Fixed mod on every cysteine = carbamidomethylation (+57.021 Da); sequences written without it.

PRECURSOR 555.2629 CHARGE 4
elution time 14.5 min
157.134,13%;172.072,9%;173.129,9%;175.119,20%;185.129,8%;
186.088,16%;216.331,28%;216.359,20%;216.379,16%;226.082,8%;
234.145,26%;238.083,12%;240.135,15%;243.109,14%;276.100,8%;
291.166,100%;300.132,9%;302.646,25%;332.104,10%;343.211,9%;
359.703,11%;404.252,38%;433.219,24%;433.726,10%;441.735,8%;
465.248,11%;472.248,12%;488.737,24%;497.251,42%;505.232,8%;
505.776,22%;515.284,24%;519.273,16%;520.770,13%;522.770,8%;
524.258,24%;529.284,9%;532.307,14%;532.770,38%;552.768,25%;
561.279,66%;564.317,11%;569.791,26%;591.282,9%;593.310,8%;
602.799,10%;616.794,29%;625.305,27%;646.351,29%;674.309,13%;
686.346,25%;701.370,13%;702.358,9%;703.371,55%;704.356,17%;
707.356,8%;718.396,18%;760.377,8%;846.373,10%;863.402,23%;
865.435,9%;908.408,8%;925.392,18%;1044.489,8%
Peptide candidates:
1. [Acetyl]-M[Oxidation]RELVHM[Oxidation]QAGQCGNQIGSK - 90%
Monoisotopic mass: 2217.0089 Da; Mass error: +6.1 ppm; Explained intensity: 33%; Backbone bonds with an ion: 7 of 18; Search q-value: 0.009; Protein match: Tubulin beta-3 chain (TUB-3, Q9NFZ5); Position in protein: 1-19; Taxon: Echinococcus multilocularis; Observed mass: 2217.022 Da; Order taken from the database: M1-Q11, S18-K19
Ions assigned: 234.145 [y2]; 291.166 [y3]; 300.132 [internal GNQ]; 332.104 [internal CGN]; 404.252 [y4]; 497.251 [internal LVHM[Oxidation]]; 515.284 [y5-NH3]; 532.307 [y5]; 646.351 [y6]; 686.346 [y7-NH3]; 703.371 [y7]; 846.373 [y8-NH3]; 863.402 [y8]

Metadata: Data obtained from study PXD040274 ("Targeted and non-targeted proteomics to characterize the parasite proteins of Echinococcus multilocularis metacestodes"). The sample material stems from Echinococcus multilocularis. Recorded for this sample: material: metacestode vesicle tissue; method: nanoLC C18, Q Exactive, data-dependent label-free. Proteins were cut into peptides with trypsin. Fragmentation by HCD.